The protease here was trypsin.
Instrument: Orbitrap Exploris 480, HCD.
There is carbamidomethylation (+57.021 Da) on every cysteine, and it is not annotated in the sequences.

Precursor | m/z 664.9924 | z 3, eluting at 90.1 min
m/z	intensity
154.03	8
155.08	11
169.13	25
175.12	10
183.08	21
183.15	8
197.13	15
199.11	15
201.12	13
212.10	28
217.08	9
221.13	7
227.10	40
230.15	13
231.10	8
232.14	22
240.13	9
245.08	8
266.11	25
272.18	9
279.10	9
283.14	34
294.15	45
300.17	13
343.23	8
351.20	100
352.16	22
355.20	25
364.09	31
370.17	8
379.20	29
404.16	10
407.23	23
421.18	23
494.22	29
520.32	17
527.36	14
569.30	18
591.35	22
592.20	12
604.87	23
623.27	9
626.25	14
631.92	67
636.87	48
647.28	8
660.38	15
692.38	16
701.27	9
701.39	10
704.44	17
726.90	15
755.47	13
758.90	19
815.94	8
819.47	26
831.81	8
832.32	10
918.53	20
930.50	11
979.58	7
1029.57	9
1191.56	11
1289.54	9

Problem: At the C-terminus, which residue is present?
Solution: Lysine (K)

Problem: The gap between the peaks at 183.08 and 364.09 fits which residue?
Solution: The peaks are 181.01 apart, matching threonine (T) with phosphorylation with residue mass 181.01.

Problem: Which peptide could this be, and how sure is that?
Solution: (pyro)-QAT(ph)LDEPEKVDLALIM(ox)K
P(correct): 0.99
Runners-up: none close

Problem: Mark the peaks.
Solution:
y2	294.15
y3	407.23
y4	520.32
y5	591.35
y6	704.44
y7	819.47
y8	918.53
y11(2+)	636.87
y12(2+)	701.39
y13(2+)	758.90
b2	183.08
b3	364.09
b5	592.20
b11	1289.54
y2-CH4SO	230.15
y3-CH4SO	343.23
y5-CH4SO	527.36
y7-CH4SO	755.47
y11-CH4SO(2+)	604.87
y12-H2O(2+)	692.38
y13-CH4SO(2+)	726.90
b3-H3PO4	266.11
b4-H3PO4	379.20
b5-H3PO4	494.22
b6-H3PO4	623.27
b11-H3PO4	1191.56
a2	155.08
PEK internal	355.20
PEKVD internal	569.30